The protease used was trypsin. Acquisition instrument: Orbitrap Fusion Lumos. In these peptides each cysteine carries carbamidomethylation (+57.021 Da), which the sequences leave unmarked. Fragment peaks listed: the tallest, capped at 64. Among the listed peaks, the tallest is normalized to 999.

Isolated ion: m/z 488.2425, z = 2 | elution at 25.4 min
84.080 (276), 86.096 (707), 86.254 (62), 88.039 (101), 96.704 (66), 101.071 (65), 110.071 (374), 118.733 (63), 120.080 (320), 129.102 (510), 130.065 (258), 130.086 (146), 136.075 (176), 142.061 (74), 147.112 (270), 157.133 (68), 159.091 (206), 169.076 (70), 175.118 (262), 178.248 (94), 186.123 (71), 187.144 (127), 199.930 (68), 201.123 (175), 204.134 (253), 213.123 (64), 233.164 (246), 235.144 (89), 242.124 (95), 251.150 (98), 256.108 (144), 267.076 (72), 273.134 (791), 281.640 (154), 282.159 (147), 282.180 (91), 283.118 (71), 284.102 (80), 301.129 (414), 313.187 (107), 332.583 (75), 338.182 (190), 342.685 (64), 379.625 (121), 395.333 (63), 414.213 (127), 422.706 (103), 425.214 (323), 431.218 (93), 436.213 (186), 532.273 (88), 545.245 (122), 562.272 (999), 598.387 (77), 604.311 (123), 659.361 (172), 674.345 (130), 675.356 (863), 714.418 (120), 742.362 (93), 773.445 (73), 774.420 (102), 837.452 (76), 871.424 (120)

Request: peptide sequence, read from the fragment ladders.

Neutral mass 974.470 Da (precursor m/z 488.2425, 2+).

We read the y series from the C-terminus, starting from water plus a proton (19.018):
y1 175.118: +156.100 = R
y2 338.182: +163.064 = Y
y3 425.214: +87.032 = S
y4 562.272: +137.058 = H
y5 675.356: +113.084 = L/I
Spacing between the final y ion and MH+: 300.12 = a mass that would fit H + Y, or N + W

b ions, from the N-terminus, starting at a proton (1.007):
b2 301.129: +300.122 = a mass that would fit H + Y, or N + W
b3 414.213: +113.084 = L/I

What the steps support is [gap 300.122]LHSYR; they leave the rest open. Each L may be isoleucine.

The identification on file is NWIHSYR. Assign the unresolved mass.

300.122 = NW (calculated 300.122)
Peptide mass: 974.472 Da (calculated).

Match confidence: very high
Peak annotations: 86.096 is immonium L/I | 110.071 is immonium H | 136.075 is immonium Y | 159.091 is immonium W | 175.118 is y1 | 251.150 is internal IH | 273.134 is a2 | 281.640 is y4++ | 283.118 is b2-H2O | 284.102 is b2-NH3 | 301.129 is b2 | 338.182 is y2 | 414.213 is b3 | 422.706 is y6-NH3++ | 425.214 is y3 | 431.218 is y6++ | 545.245 is y4-NH3 | 562.272 is y4 | 675.356 is y5